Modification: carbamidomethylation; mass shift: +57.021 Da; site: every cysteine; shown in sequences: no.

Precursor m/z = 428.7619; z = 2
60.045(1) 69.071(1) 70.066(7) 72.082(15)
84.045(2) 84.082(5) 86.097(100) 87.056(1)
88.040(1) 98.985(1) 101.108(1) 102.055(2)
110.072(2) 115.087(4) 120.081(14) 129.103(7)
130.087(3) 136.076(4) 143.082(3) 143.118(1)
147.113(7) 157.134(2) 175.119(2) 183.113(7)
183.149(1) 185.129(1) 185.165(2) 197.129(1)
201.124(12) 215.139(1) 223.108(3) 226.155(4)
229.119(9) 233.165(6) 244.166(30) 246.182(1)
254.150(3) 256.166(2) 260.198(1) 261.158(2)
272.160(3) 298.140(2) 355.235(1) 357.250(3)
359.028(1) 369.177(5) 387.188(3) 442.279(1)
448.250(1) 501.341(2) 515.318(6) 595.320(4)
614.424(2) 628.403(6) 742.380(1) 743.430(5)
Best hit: LDISALPK
Match confidence: high
Calculated mass: 855.5066 Da | Precursor mass error: +3.1 ppm | Matched intensity: 69% | Bond coverage: 6 of 7 | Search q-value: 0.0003 | Neutral mass: 855.509 Da | Residues whose order the peaks leave open: S4-A5
Peak identities: 86.097 = imm. L/I | 244.166 = y2 | 201.124 = a2 | 229.119 = b2 | 70.066 = imm. P | 147.113 = y1 | 129.103 = y1-H2O | 515.318 = y5 | 628.403 = y6 | 84.082 = imm. K-NH3 | 743.430 = y7 | 226.155 = y2-H2O | 130.087 = y1-NH3 | 272.160 = int ISA | 357.250 = y3 | 254.150 = int ISA-H2O | 387.188 = int DISA | 157.134 = int AL-CO | 60.045 = imm. S | 101.108 = imm. K | 88.040 = imm. D | 185.129 = int AL

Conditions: Protease for the digest: trypsin. The data were collected using HCD fragmentation.